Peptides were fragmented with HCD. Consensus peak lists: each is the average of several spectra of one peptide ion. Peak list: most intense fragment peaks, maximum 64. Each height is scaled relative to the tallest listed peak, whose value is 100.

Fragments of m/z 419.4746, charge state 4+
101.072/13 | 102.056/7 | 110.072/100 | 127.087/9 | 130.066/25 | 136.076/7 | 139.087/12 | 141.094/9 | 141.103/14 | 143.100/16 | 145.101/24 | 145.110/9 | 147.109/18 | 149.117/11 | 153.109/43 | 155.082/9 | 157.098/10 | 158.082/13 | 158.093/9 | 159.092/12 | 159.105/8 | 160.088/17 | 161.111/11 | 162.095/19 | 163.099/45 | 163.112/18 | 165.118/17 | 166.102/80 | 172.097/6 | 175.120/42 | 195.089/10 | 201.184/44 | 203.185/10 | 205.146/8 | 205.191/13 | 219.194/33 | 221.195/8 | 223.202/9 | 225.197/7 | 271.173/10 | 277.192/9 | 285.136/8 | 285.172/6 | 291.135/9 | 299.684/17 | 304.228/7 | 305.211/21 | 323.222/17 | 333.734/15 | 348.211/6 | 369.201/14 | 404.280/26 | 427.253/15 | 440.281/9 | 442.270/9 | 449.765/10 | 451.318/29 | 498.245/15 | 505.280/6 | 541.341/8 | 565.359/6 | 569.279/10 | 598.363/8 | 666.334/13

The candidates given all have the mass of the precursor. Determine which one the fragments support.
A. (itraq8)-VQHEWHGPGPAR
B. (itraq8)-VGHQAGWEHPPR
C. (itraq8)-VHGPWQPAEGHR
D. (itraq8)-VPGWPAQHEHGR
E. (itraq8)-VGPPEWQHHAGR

C; (itraq8)-VHGPWQPAEGHR.

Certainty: secure
Matched peaks: y1 = 175.120, y3 = 369.201, y4 = 498.245, y5 = 569.279, y6 = 666.334, b1 = 404.280, b2 = 541.341, b2^2 = 271.173, b3 = 598.363, b3^2 = 299.684, b4^2 = 348.211, b6^2 = 505.280, y1-NH3 = 158.093, imm. Q = 101.072, imm. E = 102.056, imm. H = 110.072, imm. W = 159.092, cleaved tag = 305.211